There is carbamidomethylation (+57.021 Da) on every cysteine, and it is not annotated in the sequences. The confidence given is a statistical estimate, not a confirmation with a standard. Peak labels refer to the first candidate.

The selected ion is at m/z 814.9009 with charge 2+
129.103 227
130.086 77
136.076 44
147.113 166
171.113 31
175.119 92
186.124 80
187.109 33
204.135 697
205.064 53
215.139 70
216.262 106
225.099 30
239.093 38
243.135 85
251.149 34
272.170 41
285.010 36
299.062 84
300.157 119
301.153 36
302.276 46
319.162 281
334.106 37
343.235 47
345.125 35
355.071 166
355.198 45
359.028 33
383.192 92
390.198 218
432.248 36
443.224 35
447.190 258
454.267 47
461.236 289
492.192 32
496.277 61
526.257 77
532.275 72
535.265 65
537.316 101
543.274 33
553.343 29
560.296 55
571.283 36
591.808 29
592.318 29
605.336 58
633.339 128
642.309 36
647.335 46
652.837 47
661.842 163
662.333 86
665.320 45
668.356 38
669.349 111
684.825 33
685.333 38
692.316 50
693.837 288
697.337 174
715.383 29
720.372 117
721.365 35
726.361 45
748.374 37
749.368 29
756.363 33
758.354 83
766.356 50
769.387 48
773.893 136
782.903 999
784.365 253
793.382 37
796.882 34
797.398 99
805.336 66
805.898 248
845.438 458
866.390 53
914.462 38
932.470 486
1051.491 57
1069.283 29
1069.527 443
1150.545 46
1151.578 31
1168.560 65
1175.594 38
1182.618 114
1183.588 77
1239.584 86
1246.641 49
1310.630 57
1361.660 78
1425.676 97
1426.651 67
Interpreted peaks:
mz,ion
129.103,y1-H2O
130.086,y1-NH3
147.113,y1
171.113,VA internal
186.124,y2-H2O
187.109,y2-NH3
204.135,y2
205.064,GM(ox) internal
215.139,a2
225.099,HS internal
243.135,b2
251.149,IH internal
300.157,b3
301.153,y3-H2O
319.162,y3
334.106,EGM(ox) internal
383.192,b4-CH4SO
390.198,y4
443.224,y5-H2O
447.190,b4
461.236,y5
496.277,b5-CH4SO
526.257,b10-H2O 2+
535.265,y11 2+
543.274,y6-NH3
560.296,y6
591.808,y12 2+
633.339,b6-CH4SO
647.335,y7
661.842,y14-CH4SO 2+
665.320,y13 2+
684.825,y14-H2O 2+
685.333,y14-NH3 2+
693.837,y14 2+
697.337,b6
720.372,b7-CH4SO
726.361,y15-CH4SO 2+
748.374,y8
749.368,y15-H2O 2+
758.354,y15 2+
766.356,b7-H2O
782.903,parent-CH4SO 2+
784.365,b7
805.898,parent-H2O 2+
845.438,y9
914.462,y10-H2O
932.470,y10
1051.491,b10-H2O
1069.527,y11
1150.545,b11-H2O
1168.560,b11
1182.618,y12
1239.584,b12
1246.641,b13-CH4SO
1310.630,b13
1361.660,b14-CH4SO
1425.676,b14
Proposed sequence: LEGM(ox)IHSPTSVAADGK
Certainty: high
Formula: C68H113N19O25S | Precursor error: -0.2 ppm | Backbone bonds with an ion: 15 of 15 | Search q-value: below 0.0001 | Observed mass: 1627.787 Da | Residues whose order the peaks leave open: none

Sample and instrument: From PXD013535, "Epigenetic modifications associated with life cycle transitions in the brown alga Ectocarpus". Species of origin: Ectocarpus siliculosus. Experimental condition: strain: Ec32; material: histones from isolated nuclei; extract: acid-extracted histones, SDS-PAGE gel band, protease digest. Protease for the digest: trypsin. MS/MS on Q Exactive HF-X, fragmentation by HCD.